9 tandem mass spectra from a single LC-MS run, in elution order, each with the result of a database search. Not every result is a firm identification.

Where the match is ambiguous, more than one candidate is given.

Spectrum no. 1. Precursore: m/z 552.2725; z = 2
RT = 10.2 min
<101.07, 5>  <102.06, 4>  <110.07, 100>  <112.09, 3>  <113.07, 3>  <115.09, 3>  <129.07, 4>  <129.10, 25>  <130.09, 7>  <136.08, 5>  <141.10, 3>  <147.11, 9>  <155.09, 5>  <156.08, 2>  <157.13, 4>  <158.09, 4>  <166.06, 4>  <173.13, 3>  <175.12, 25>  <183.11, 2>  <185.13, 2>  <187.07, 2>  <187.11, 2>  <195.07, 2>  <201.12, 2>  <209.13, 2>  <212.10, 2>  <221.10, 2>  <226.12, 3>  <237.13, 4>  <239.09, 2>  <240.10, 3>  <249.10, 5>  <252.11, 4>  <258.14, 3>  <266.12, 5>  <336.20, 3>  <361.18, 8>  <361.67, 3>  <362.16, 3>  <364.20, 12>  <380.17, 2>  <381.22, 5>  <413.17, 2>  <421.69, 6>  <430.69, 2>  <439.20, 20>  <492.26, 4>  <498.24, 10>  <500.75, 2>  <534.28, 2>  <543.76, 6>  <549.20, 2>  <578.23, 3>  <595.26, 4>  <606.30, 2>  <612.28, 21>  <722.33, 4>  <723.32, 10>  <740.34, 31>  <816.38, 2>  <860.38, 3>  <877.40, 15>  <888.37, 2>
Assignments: y1 = 175.12; y3 = 361.18; y4 = 498.24; y5 = 612.28; y6 = 740.34; y7 = 877.40; y7++ = 439.20; b3 = 364.20; b4 = 492.26; b5 = 606.30; y1-NH3 = 158.09; y5-NH3 = 595.26; y6-H2O = 722.33; y6-NH3 = 723.32; y6-H2O++ = 361.67; y6-NH3++ = 362.16; y7-NH3 = 860.38; y7-NH3++ = 430.69; b2-H2O = 209.13; a3 = 336.20; prec-NH3++ = 543.76; int. GE = 187.07; int. VH = 237.13; int. NH = 252.11; int. HQ = 266.12; int. HQN = 380.17; imm(Q) = 101.07; imm(E) = 102.06; imm(H) = 110.07; imm(R-NH3) = 112.09
Proposed sequence: (+27.99)-VVHQNHGER
Probability: 0.90
Other possibilities: -
Intensity explained: 71%
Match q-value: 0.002
Organism: Mus musculus

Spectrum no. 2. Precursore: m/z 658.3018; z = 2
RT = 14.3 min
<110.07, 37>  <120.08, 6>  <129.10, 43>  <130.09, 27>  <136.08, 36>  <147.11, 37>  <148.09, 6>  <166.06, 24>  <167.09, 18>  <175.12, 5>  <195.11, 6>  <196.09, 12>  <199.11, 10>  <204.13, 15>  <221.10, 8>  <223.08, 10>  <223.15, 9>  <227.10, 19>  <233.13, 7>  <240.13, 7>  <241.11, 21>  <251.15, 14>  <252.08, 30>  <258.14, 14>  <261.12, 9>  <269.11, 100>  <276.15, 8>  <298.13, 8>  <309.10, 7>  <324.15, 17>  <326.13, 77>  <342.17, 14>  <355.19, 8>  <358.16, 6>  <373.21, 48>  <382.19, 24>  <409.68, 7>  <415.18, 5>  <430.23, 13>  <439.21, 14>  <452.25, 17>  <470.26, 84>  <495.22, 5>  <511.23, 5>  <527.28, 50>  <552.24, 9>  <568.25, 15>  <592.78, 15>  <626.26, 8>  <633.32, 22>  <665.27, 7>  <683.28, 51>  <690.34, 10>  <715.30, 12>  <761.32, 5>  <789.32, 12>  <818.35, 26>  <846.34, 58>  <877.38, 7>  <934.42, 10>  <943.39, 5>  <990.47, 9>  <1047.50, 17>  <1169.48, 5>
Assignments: y1 = 147.11; y2 = 276.15; y3 = 373.21; y4 = 470.26; y5 = 633.32; y7 = 934.42; y8 = 1047.50; y9++ = 592.78; b2 = 269.11; b3 = 382.19; b4 = 511.23; b5 = 683.28; b6 = 846.34; b7 = 943.39; b9 = 1169.48; y1-H2O = 129.10; y1-NH3 = 130.09; y2-H2O = 258.14; y3-H2O = 355.19; y4-H2O = 452.25; b5-H2O = 665.27; a2 = 241.11; a6 = 818.35; int. PP = 195.11; int. PE-CO = 199.11; int. HL-CO = 223.15; int. PE = 227.10; int. YP-CO = 233.13; int. HL = 251.15; int. YP = 261.12; int. PPE = 324.15; int. LED(+57.02) = 415.18; int. HLED(+57.02) = 552.24; imm(H) = 110.07; imm(Y) = 136.08
Proposed sequence: MHLED(+57.02)YPPEK
Probability: 0.35
Other possibilities: MHLE(+57.02)DYPPEK - 0.35
The site of the modification is ambiguous.

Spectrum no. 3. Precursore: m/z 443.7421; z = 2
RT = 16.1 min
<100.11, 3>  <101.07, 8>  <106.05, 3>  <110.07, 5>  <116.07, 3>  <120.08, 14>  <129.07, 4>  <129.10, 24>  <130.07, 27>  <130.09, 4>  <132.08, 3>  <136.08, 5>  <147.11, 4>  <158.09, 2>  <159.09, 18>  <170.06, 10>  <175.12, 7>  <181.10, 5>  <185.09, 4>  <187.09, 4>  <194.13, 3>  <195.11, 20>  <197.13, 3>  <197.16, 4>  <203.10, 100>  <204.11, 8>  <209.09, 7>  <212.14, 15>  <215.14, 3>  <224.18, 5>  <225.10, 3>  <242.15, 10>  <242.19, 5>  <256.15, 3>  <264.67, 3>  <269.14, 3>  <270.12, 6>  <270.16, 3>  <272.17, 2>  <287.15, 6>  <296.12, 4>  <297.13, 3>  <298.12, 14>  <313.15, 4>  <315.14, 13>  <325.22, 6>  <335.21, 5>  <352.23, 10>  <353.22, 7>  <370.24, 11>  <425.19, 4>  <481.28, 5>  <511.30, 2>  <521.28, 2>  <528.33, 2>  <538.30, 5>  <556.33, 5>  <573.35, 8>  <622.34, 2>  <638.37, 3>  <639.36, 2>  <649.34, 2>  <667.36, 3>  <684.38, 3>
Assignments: y1 = 106.05; y2 = 203.10; b2 = 242.19; b3 = 370.24; b4 = 556.33; b5 = 684.38; y2-H2O = 185.09; y3-H2O = 313.15; b2-H2O = 224.18; b3-H2O = 352.23; b3-NH3 = 353.22; b5-NH3 = 667.36; a4 = 528.33; imm(Q) = 101.07; imm(W) = 159.09; y2 isotope = 204.11
Proposed sequence: KLQWQPS
Probability: 0.98
Other possibilities: -
Intensity explained: 40%
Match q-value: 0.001
Organism: Mus musculus
Termini: one end was not made by the enzyme

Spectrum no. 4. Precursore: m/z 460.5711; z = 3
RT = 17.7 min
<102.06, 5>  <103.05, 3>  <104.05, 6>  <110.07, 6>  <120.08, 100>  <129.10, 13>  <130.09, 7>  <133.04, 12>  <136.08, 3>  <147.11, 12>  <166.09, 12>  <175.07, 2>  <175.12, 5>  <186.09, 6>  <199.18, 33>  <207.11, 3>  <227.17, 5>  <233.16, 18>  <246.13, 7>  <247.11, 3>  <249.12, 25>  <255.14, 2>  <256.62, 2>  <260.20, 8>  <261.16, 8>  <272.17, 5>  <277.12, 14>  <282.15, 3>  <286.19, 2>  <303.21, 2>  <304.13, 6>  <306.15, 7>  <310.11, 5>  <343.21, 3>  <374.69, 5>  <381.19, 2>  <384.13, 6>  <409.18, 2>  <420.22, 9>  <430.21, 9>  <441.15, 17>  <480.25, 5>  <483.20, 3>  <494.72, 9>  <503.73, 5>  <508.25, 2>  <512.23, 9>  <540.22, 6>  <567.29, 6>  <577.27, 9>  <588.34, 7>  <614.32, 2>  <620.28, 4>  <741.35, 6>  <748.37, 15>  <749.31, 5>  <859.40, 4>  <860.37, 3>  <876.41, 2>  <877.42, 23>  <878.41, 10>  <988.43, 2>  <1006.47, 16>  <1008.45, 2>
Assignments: y1 = 147.11; y2 = 303.21; y4 = 588.34; y5 = 748.37; y5++ = 374.69; y6 = 877.42; y7 = 1006.47; y7++ = 503.73; y8++ = 577.27; b2 = 227.17; y1-H2O = 129.10; y1-NH3 = 130.09; y2-NH3 = 286.19; y6-H2O = 859.40; y6-H2O++ = 430.21; y7-H2O++ = 494.72; b5-H2O = 614.32; a2 = 199.18; int. LF-CO = 233.16; int. FE-CO = 249.12; int. LF = 261.16; int. FE = 277.12; imm(E) = 102.06; imm(F) = 120.08; imm(C(cam)) = 133.04
Proposed sequence: ILFEEC(+57.02)D(+57.02)LRK
Probability: 0.75
Other possibilities: -

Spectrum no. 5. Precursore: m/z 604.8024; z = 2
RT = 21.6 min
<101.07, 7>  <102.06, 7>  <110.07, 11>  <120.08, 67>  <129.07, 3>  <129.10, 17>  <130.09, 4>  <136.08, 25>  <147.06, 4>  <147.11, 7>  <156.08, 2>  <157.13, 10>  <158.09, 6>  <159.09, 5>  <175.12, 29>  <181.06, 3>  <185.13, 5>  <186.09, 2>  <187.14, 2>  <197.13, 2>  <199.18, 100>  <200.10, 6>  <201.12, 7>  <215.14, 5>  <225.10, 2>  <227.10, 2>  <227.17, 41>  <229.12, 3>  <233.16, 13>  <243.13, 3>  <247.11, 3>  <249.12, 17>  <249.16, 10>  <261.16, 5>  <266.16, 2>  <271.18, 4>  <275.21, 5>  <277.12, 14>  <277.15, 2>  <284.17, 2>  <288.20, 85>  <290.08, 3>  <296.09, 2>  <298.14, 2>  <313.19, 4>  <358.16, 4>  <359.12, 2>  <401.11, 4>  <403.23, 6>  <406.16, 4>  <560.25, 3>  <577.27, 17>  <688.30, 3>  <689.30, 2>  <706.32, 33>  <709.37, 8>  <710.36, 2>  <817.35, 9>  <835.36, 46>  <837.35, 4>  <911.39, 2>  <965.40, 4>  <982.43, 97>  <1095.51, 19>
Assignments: y1 = 175.12; y2 = 288.20; y3 = 403.23; y4 = 577.27; y5 = 706.32; y6 = 835.36; y7 = 982.43; y8 = 1095.51; b2 = 227.17; y1-NH3 = 158.09; y2-NH3 = 271.18; y4-NH3 = 560.25; y5-H2O = 688.30; y5-NH3 = 689.30; y6-H2O = 817.35; y7-NH3 = 965.40; a2 = 199.18; int. DL-CO = 201.12; int. DL = 229.12; int. LF-CO = 233.16; int. FE-CO = 249.12; int. LF = 261.16; int. FE = 277.12; int. C(+71.04)D = 290.08; int. FEE = 406.16; imm(E) = 102.06; imm(F) = 120.08
Proposed sequence: ILFEEC(+71.04)DLR
Probability: 0.90
Other possibilities: -
Intensity explained: 78%
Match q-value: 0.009
Organism: Mus musculus

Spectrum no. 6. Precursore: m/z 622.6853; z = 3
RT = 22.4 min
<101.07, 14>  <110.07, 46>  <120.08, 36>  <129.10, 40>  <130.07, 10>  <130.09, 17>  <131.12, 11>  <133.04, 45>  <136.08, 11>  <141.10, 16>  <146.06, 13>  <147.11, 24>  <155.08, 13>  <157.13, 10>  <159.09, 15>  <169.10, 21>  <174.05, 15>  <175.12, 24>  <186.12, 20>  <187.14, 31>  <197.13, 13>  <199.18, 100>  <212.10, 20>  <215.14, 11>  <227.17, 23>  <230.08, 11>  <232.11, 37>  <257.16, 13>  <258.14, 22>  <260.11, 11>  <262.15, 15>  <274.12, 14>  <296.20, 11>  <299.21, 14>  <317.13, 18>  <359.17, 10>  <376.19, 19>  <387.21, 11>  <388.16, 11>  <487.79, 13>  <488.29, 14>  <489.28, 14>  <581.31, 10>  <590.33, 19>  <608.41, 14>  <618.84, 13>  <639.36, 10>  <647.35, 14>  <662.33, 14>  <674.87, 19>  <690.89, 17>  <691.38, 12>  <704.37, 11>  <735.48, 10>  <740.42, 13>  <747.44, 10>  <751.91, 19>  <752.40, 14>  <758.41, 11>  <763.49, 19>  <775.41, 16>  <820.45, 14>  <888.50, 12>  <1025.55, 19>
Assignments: y1 = 147.11; y5 = 662.33; y6 = 775.41; y7 = 888.50; y8 = 1025.55; y11++ = 690.89; y13++ = 820.45; b2 = 227.17; b3 = 387.21; y1-H2O = 129.10; y1-NH3 = 130.09; y2-H2O = 257.16; y2-NH3 = 258.14; a2 = 199.18; int. C(+57.02)VG = 317.13; int. LC(+57.02)N = 388.16; imm(Q) = 101.07; imm(H) = 110.07; imm(C(cam)) = 133.04
Proposed sequence: LLC(+57.02)VGLK(+57.02)HLLC(+57.02)NLQK
Probability: 0.70
Other possibilities: -

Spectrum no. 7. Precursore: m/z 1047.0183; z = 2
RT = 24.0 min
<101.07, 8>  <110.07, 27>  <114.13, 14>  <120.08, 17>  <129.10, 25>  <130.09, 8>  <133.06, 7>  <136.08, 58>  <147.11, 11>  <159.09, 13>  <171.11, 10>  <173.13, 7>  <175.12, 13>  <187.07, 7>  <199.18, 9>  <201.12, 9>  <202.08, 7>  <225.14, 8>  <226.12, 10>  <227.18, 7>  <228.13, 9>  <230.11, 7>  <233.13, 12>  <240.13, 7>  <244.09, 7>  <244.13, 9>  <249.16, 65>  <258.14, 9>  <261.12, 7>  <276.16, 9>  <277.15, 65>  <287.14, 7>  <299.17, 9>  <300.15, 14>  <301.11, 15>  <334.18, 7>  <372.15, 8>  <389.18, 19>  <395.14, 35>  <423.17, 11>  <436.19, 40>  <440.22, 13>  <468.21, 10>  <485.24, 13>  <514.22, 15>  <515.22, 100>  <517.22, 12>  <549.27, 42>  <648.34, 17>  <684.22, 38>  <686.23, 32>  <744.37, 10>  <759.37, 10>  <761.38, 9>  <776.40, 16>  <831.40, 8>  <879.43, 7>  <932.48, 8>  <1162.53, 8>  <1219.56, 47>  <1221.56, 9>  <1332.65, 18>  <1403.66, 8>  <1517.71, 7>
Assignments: y1 = 147.11; y2 = 276.16; y3 = 436.19; y4 = 549.27; y5 = 648.34; y6 = 776.40; y8 = 932.48; y10 = 1162.53; y11 = 1219.56; y12 = 1332.65; y13 = 1403.66; y14 = 1517.71; y14++ = 759.37; b2 = 277.15; b7 = 761.38; y1-H2O = 129.10; y1-NH3 = 130.09; y2-H2O = 258.14; b7-NH3 = 744.37; a2 = 249.16; int. IG = 171.11; int. GE = 187.07; int. VQ = 228.13; int. EN = 244.09; int. NAL = 299.17; int. IGE = 300.15; int. GEN = 301.11; int. YIG = 334.18; int. GENA = 372.15; imm(Q) = 101.07; imm(Y) = 136.08
Proposed sequence: LYIGENALGDS(+27.99)GVQVLC(+57.02)EK
Probability: 0.85
Other possibilities: -
Intensity explained: 53%
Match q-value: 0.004
Organism: Mus musculus

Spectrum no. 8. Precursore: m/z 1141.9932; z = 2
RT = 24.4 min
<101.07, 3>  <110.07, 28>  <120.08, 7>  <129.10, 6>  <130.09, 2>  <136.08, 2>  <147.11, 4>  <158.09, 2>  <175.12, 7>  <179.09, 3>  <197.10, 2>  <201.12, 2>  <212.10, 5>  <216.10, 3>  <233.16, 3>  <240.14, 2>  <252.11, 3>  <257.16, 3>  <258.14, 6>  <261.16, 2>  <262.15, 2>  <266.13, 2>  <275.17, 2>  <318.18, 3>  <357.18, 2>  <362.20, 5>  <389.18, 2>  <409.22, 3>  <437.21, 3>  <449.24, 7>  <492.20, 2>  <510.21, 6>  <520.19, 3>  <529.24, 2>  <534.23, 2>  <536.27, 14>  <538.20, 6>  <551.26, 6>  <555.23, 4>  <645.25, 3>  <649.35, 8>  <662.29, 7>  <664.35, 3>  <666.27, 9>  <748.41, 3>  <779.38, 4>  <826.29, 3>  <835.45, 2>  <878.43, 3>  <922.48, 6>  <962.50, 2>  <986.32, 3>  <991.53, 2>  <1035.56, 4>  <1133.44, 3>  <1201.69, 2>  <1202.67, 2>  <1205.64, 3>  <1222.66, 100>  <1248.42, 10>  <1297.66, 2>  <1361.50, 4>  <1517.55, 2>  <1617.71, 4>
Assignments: y1 = 147.11; y2 = 275.17; y3 = 362.20; y4 = 449.24; y5 = 536.27; y6 = 649.35; y7 = 748.41; y8 = 835.45; y9 = 922.48; y10 = 1035.56; y12 = 1297.66; y14 = 1617.71; b5 = 538.20; b6 = 666.27; b7 = 826.29; b8 = 986.32; b10 = 1248.42; b11 = 1361.50; y1-H2O = 129.10; y1-NH3 = 130.09; y2-H2O = 257.16; y2-NH3 = 258.14; b5-H2O = 520.19; b13-H2O = 1517.55; a5 = 510.21; imm(Q) = 101.07; imm(H) = 110.07; imm(F) = 120.08
Proposed sequence: C(+39.99)GLSHQC(+57.02)C(+57.02)FDISSVLSSSQK
Probability: 0.70
Other possibilities: -

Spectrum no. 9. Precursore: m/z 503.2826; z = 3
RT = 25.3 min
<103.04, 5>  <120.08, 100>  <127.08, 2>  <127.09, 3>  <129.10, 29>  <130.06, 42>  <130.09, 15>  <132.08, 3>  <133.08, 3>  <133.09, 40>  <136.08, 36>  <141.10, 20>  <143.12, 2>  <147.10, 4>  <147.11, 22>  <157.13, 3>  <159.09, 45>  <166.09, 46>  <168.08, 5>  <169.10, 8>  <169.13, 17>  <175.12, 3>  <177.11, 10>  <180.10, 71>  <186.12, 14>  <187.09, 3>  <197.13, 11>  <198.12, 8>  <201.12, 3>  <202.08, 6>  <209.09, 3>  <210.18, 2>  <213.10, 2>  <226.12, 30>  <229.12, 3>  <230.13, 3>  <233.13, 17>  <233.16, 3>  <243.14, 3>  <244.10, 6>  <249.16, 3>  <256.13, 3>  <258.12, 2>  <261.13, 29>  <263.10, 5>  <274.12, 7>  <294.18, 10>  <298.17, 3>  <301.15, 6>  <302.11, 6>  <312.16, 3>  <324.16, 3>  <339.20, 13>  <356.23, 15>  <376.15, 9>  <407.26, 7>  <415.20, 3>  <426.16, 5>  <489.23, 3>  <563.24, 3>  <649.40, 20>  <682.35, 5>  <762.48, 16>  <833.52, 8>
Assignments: y1 = 147.11; y2 = 294.18; y3 = 407.26; y5 = 649.40; y6 = 762.48; y7 = 833.52; b2 = 261.13; b4 = 489.23; y1-H2O = 129.10; y1-NH3 = 130.09; b2-CH4SO = 197.13; b6-CH4SO = 682.35; a2 = 233.13; int. LGK(+57.02) = 356.23; int. M(+15.99)LD = 376.15; int. LDW = 415.20; imm(F) = 120.08; imm(W) = 159.09
Proposed sequence: IM(+15.99)LDWALGK(+57.02)LFK
Probability: 0.75
Other possibilities: -

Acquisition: Organism of origin: Mus musculus. Cleavage enzyme: trypsin. These are HCD spectra acquired on Q Exactive HF.